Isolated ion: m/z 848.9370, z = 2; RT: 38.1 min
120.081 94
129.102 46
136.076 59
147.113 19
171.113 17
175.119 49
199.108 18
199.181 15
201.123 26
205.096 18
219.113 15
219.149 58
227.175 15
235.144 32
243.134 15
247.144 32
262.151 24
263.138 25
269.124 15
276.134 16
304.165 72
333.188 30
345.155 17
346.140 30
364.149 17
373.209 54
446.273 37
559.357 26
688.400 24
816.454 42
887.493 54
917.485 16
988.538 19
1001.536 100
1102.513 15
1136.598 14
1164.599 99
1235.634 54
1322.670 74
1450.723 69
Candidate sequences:
1. VFGASAYNAQEILASR | 0.99
Monoisotopic mass: 1695.8580 Da | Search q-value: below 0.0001 | Neutral mass: 1695.859 Da | Order not shown by the fragments: V1-F2
Annotated peaks:
120.081 94 immonium F
129.102 46 ?
136.076 59 immonium Y
147.113 19 ?
171.113 17 ?
175.119 49 y(1)+
199.108 18 ?
199.181 15 internal IL-CO
201.123 26 ?
205.096 18 internal FG
219.113 15 ?
219.149 58 a(2)+
227.175 15 internal IL
235.144 32 ?
243.134 15 internal EI
247.144 32 b(2)+
262.151 24 y(2)+
263.138 25 ?
269.124 15 ?
276.134 16 internal FGA
304.165 72 b(3)+
333.188 30 y(3)+
345.155 17 ?
346.140 30 ?
364.149 17 ?
373.209 54 ?
446.273 37 y(4)+
559.357 26 y(5)+
688.400 24 y(6)+
816.454 42 y(7)+
887.493 54 y(8)+
917.485 16 ?
988.538 19 ?
1001.536 100 y(9)+
1102.513 15 ?
1136.598 14 ?
1164.599 99 y(10)+
1235.634 54 y(11)+
1322.670 74 y(12)+
1450.723 69 y(14)+

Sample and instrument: The digesting enzyme was trypsin. Instrument of acquisition: Q Exactive.